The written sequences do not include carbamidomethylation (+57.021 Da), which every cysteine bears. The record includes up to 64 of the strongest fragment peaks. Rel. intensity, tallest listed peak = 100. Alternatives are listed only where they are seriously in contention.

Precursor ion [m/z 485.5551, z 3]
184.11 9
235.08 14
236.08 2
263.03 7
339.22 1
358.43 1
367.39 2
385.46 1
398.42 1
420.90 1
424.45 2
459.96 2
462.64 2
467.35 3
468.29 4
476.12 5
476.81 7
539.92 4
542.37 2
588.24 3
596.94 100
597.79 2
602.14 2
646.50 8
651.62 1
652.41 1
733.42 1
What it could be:
1. YVNCANPSCNKK, 0.99
Formula: C59H95N19O20S2
Calculated mass: 1453.6442 Da
Precursor error: -0.5 ppm
Explained intensity: 71%
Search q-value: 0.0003
Taxon: Bacillus subtilis
Fragment annotation: y10^2 = 596.94 | a2 = 235.08 | y11^2 = 646.50 | b2 = 263.03 | y9^2 = 539.92

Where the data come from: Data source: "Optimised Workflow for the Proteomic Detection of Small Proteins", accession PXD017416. Taxonomy: Bacillus subtilis subsp. subtilis str. 168. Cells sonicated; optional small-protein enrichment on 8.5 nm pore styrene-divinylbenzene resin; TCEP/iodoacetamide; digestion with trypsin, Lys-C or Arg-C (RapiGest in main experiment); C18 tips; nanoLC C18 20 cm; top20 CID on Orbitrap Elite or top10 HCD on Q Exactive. Sample details: strain: 168 trp+; material: cells; extract: trypsin digest; method: LTQ Orbitrap Elite, CID. Digested with trypsin. Fragmented using CID. Low-resolution MS/MS; allow 0.5 m/z on fragment masses.